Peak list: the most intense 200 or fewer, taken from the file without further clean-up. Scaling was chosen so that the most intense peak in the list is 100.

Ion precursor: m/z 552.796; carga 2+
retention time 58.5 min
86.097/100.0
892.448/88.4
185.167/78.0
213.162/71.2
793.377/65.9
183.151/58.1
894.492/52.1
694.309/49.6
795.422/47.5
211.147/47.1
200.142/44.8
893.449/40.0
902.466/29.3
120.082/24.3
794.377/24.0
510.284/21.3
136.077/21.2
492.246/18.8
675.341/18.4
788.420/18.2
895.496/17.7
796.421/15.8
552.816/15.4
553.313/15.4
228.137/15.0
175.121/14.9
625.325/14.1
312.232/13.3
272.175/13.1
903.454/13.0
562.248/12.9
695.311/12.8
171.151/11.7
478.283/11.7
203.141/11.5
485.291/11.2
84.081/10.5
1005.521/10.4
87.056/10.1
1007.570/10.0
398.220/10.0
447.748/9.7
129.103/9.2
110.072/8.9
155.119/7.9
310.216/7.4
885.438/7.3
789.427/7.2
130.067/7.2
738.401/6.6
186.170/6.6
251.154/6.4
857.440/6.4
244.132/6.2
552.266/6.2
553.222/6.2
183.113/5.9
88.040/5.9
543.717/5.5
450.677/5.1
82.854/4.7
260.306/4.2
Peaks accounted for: {"86.097": "imm. L/I", "88.040": "imm. D", "175.121": "y1", "185.167": "a2", "186.170": "a2 iso1", "213.162": "b2", "312.232": "b3", "492.246": "y3", "694.309": "y5", "695.311": "y5 iso1", "793.377": "y6", "794.377": "y6 iso1", "892.448": "y7", "893.449": "y7 iso1"}
Suggested sequence: VLVVSDWMR 99%
Calculated mass: 1103.5798 Da | Cleavages seen: 5 of 8 | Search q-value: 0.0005 | Residues the ladder does not order: V1-L2, S5-D6, W7-M8

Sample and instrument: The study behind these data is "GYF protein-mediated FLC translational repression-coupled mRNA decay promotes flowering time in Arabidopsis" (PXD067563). The origin of the sample is Arabidopsis thaliana. Sample details: material: seedlings; time: 1 week old; genotype: wild type; treatment: GFP-Trap pull-down; extract: GFP-Trap immunoprecipitate, on-bead digest. Cleavage enzyme: trypsin. Instrument and fragmentation method: Orbitrap Eclipse, HCD.